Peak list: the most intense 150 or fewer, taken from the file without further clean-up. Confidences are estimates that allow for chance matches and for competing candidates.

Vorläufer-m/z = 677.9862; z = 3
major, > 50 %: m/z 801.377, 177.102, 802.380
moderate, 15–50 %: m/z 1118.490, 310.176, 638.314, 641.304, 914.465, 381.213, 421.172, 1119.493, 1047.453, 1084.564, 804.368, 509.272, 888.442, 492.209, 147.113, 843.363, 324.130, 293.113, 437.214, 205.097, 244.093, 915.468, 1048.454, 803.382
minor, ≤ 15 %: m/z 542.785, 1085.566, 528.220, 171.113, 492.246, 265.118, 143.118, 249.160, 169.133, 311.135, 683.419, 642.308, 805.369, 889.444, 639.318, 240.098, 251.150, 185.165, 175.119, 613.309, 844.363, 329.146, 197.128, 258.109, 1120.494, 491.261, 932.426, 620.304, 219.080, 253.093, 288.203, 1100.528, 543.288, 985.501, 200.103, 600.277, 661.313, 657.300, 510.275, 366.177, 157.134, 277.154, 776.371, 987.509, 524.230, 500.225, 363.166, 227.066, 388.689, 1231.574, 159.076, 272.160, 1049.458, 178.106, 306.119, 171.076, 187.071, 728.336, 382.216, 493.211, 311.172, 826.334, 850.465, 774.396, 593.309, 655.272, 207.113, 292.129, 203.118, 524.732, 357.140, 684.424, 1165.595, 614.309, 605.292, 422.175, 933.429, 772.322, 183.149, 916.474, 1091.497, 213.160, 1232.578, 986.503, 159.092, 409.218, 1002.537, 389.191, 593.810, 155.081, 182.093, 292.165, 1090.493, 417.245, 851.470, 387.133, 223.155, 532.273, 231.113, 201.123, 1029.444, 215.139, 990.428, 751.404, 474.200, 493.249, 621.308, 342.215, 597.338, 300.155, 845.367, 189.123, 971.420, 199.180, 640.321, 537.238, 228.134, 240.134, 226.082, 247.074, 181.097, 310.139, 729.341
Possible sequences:
  GFADHLYQDAIYEQAYK: 99%
Mods: none
Elemental formula: C94H130N22O29
Precursor error: -0.3 ppm
Intensity explained: 68%
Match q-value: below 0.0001
Observed mass: 2030.937 Da
Fragment ions:
* 147.113 = y1
* 159.076 = int. AD-28
* 177.102 = a2
* 178.106 = a2+i
* 187.071 = int. AD
* 200.103 = int. QA
* 205.097 = b2
* 223.155 = int. HL-28
* 240.098 = int. EQ-18
* 244.093 = int. QD
* 249.160 = int. LY-28
* 251.150 = int. HL
* 253.093 = int. DH
* 258.109 = int. EQ
* 265.118 = int. YE-28
* 277.154 = int. LY
* 292.129 = int. YQ
* 292.165 = y2-18
* 293.113 = int. YE
* 300.155 = int. DAI
* 310.176 = y2
* 311.135 = int. EQA-18
* 324.130 = int. ADH
* 329.146 = int. EQA
* 363.166 = int. QAY
* 366.177 = int. DHL
* 381.213 = y3
* 382.216 = y3+i
* 421.172 = int. YEQ
* 422.175 = int. YEQ+i
* 437.214 = int. ADHL
* 491.261 = y4-18
* 492.209 = int. YEQA
* 492.246 = y4-17
* 493.211 = int. YEQA+i
* 493.249 = y4-17+i
* 500.225 = a5
* 509.272 = y4
* 510.275 = y4+i
* 524.230 = b9(2+)
* 524.732 = b9(2+)+i
* 528.220 = b5
* 613.309 = a6
* 614.309 = a6+i
* 620.304 = y5-18
* 621.308 = y5-18+i
* 638.314 = y5
* 639.318 = y5+i
* 640.321 = y5+2i
* 641.304 = b6
* 642.308 = b6+i
* 776.371 = a7
* 801.377 = y6
* 802.380 = y6+i
* 803.382 = y6+2i
* 804.368 = b7
* 805.369 = b7+i
* 914.465 = y7
* 915.468 = y7+i
* 916.474 = y7+2i
* 932.426 = b8
* 933.429 = b8+i
* 985.501 = y8
* 986.503 = y8+i
* 1029.444 = b9-18
* 1047.453 = b9
* 1048.454 = b9+i
* 1049.458 = b9+2i
* 1090.493 = a10
* 1091.497 = a10+i
* 1100.528 = y9
* 1118.490 = b10
* 1119.493 = b10+i
* 1120.494 = b10+2i
* 1231.574 = b11
* 1232.578 = b11+i
Another precursor seems to contribute: GITPVNIEDELR [z=2] - b2 171.113, y1 175.119, b3 272.160, y2 288.203, y3 417.245, y4 532.273, y5 661.313, y6 774.396, y7 888.442, y8 987.509, y9 1084.564

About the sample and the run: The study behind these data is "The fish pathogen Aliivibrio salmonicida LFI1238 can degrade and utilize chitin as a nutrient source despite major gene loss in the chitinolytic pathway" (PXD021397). This sample is of Aliivibrio salmonicida LFI1238 origin. Cultures in minimal medium with 1% beta-chitin harvested at mid-exponential phase; supernatant, pellet and chitin-bound fractions; BugBuster lysis, TCA precipitation, short SDS-gel cleanup, in-gel trypsin digestion, C18 ZipTip; label-free LC-MS/MS on Q Exactive. Recorded for this sample: strain: LFI1238; medium: minimal medium with 1% beta-chitin as sole carbon source; time: mid-exponential phase. The sample was digested using trypsin. Instrument used: Q Exactive. Fragmentation used: HCD.